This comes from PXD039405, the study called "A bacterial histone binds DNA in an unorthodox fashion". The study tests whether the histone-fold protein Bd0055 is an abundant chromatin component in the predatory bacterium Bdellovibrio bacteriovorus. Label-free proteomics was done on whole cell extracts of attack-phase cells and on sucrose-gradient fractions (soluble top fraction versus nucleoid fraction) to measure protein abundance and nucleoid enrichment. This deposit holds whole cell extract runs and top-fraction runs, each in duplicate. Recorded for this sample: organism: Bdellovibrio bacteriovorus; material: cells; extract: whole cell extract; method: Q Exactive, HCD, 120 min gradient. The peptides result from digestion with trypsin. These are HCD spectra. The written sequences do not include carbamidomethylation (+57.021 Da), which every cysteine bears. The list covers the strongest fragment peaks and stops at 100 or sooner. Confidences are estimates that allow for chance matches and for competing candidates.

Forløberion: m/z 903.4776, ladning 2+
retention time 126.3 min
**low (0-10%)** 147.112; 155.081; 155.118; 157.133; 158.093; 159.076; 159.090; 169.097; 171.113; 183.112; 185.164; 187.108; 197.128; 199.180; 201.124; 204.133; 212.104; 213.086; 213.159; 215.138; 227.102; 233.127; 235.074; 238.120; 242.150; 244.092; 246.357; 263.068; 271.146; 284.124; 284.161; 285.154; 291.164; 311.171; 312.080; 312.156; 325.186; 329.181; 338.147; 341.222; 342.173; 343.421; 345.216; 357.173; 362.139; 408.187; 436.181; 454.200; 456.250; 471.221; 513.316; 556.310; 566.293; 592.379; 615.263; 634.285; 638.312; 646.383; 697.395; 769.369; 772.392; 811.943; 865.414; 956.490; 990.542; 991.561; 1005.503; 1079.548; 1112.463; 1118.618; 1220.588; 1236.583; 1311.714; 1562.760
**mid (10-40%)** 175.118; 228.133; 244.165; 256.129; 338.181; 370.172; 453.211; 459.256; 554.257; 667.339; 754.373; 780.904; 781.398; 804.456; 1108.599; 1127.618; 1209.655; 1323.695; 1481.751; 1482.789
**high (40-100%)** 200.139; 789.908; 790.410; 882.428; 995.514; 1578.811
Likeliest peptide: NIPGTNTLLQSLSEYR (99%)
Mods: none
Formula: C78H128N22O27
Monoisotopic mass: 1804.9319 Da
Error: +4.8 ppm
Intensity explained: 71%
Bond coverage: 12 of 15
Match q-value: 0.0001
Taxon: Bdellovibrio bacteriovorus
Observed mass: 1804.941 Da
Interpreted peaks: 155.081 (int PG), 158.093 (y1-NH3), 159.076 (int GT), 175.118 (y1), 183.112 (int SL-H2O), 197.128 (int TL-H2O), 200.139 (a2), 201.124 (int SL), 215.138 (int TL), 228.133 (b2), 238.120 (int PGT-H2O), 242.150 (int LQ), 256.129 (int PGT), 311.171 (int NTL-H2O), 325.186 (b3), 329.181 (int NTL), 338.181 (y2), 370.172 (int PGTN), 471.221 (int PGTNT), 554.257 (y4), 667.339 (y5), 754.373 (y6), 780.904 (y14-H2O++), 781.398 (y14-NH3++), 789.908 (y14++), 790.410 (y14++ M+1), 882.428 (y7), 995.514 (y8), 1108.599 (y9), 1209.655 (y10), 1323.695 (y11), 1481.751 (y13), 1578.811 (y14)